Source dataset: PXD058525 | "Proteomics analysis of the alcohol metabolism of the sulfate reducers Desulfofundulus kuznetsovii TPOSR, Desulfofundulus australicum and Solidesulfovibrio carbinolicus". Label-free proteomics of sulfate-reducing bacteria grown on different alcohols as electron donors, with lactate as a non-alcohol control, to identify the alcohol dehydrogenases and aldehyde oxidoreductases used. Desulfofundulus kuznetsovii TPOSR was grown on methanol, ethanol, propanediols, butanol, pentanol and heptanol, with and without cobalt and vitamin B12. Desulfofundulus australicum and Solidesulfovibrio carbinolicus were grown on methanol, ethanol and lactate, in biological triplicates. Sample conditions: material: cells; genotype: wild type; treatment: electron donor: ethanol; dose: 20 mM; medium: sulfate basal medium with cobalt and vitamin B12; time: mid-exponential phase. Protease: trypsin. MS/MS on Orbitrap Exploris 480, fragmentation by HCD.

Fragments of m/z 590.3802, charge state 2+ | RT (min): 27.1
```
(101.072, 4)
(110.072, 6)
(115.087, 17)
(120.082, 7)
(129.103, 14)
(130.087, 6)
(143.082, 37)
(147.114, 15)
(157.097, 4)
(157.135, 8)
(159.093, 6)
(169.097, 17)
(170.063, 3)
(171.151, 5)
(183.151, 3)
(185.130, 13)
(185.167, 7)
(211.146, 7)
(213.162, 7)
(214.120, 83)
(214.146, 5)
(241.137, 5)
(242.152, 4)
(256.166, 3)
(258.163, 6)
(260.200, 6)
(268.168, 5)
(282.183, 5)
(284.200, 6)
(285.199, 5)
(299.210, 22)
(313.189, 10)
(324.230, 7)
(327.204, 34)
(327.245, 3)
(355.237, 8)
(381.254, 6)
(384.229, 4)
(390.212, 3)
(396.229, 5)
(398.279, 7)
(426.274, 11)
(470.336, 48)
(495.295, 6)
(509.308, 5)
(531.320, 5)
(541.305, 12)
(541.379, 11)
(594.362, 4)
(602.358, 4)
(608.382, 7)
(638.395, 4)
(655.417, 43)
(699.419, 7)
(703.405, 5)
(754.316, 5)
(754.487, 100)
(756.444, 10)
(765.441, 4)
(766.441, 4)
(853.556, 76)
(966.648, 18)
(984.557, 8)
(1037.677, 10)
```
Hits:
- AAALVVNAPLIK - 99%
Theoretical neutral mass: 1178.7387 Da
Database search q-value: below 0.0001
From protein: Outer membrane homotrimeric porin (C3Y92_05470, A0A4P6HLD2)
Neutral mass: 1178.746 Da
Residues the ladder does not order: P9-L10
Annotation:
147.114,y1 +K
260.200,y2 +I
470.336,y4 +PL
541.379,y5 +A
655.417,y6 +N
754.487,y7 +V
853.556,y8 +V
966.648,y9 +L
1037.677,y10 +A
143.082,b2 +AA
214.120,b3 +A
327.204,b4 +L
426.274,b5 +V
129.103,y1-H2O
130.087,y1-NH3
638.395,y6-NH3
115.087,a2
299.210,a4
398.279,a5
157.135,int. AL-CO
169.097,int. AP
183.151,int. PL-CO
185.130,int. AL
185.167,int. LV-CO
211.146,int. PL
213.162,int. LV
256.166,int. AAL
282.183,int. APL
284.200,int. ALV
313.189,int. VVN
324.230,int. PLI
355.237,int. AALV
384.229,int. VVNA
396.229,int. NAPL
Likely also present: VPDLGPLVGASR/2 at m/z 590.84, with y4 390.212, y7 699.419, y8 756.444, y10 984.557